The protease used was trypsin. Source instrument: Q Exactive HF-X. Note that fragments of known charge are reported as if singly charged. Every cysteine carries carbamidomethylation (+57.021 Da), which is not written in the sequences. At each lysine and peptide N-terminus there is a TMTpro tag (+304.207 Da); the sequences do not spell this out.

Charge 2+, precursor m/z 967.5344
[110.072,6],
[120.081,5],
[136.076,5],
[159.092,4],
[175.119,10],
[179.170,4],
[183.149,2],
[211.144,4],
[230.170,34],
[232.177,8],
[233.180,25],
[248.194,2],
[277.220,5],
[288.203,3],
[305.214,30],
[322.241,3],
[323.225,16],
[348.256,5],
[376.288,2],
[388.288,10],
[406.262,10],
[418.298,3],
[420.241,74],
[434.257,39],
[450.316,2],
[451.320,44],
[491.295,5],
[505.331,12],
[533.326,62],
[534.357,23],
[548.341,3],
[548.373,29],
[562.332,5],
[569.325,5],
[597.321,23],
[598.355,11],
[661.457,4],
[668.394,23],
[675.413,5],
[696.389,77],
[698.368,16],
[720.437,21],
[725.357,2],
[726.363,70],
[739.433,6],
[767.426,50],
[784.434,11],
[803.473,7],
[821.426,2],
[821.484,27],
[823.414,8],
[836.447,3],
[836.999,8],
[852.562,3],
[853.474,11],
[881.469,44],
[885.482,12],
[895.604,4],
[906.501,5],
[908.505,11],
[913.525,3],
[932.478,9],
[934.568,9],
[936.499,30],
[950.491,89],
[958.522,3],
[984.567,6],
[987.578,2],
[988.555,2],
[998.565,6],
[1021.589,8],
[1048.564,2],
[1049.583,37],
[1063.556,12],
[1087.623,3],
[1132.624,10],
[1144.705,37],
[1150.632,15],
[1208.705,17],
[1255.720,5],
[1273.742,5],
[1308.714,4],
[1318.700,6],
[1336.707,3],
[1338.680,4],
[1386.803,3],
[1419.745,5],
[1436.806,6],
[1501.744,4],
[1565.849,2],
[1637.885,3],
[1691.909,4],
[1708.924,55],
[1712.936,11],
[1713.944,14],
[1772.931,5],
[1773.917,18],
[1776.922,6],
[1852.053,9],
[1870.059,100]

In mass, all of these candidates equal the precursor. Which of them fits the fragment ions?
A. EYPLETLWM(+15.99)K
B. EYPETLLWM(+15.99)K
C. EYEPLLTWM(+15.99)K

Pick C, EYEPLLTWM(+15.99)K. Counting the matched b and y ions gives 9 for A, 8 for B and 14 for C.

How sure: very strong, 99%
Ions assigned: {"451.320": "y1 +K", "598.355": "y2 +M(+15.99)", "784.434": "y3 +W", "885.482": "y4 +T", "998.565": "y5 +L", "1208.705": "y7 +PL", "434.257": "b1 +E", "597.321": "b2 +Y", "726.363": "b3 +E", "823.414": "b4 +P", "936.499": "b5 +L", "1049.583": "b6 +L", "1150.632": "b7 +T", "1336.707": "b8 +W", "534.357": "y2-CH4SO", "720.437": "y3-CH4SO", "821.484": "y4-CH4SO", "934.568": "y5-CH4SO", "1144.705": "y7-CH4SO", "1273.742": "y8-CH4SO", "1436.806": "y9-CH4SO", "1132.624": "b7-H2O", "1318.700": "b8-H2O", "1419.745": "b9-CH4SO", "406.262": "a1", "569.325": "a2", "698.368": "a3", "908.505": "a5", "1021.589": "a6", "1308.714": "a8", "958.522": "precursor-H2O²⁺", "136.076": "imm(Y)", "159.092": "imm(W)", "305.214": "whole tag"}